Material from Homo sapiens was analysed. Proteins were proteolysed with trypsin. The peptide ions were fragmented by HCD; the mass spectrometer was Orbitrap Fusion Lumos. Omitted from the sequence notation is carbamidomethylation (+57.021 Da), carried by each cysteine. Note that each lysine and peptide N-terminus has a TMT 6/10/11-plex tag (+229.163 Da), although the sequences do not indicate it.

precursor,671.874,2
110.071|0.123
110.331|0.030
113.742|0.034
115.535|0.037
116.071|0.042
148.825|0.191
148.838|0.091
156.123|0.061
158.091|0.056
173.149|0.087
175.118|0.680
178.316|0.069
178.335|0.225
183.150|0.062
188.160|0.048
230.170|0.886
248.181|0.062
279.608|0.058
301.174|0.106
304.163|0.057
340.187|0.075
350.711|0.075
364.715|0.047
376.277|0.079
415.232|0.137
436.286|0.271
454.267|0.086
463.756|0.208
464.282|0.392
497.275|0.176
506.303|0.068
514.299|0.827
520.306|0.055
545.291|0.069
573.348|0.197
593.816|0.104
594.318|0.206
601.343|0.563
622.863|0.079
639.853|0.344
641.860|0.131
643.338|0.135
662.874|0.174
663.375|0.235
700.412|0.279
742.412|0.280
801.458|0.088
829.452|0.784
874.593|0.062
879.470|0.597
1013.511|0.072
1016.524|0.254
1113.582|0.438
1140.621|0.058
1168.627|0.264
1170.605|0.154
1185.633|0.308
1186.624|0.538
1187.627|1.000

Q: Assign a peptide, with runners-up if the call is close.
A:
  PHHVEPLER (secure)

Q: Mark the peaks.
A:
110.07 → Imm-H
158.09 → y1-17
175.12 → y1
230.17 → cleaved tag
304.16 → y2
340.19 → int. EPL
350.71 → b4(2+)
415.23 → b5(2+)
436.29 → a2
463.76 → b6(2+)
464.28 → b2
497.28 → y4-17
514.30 → y4
520.31 → b7(2+)
573.35 → a3
601.34 → b3
643.34 → y5
662.87 → precursor-18(2+)
663.38 → precursor-18(2+) 13C
700.41 → b4
742.41 → y6
801.46 → a5
829.45 → b5
879.47 → y7
1016.52 → y8
1168.63 → b8

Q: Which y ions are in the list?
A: y1, y2, y4, y5, y6, y7 and y8.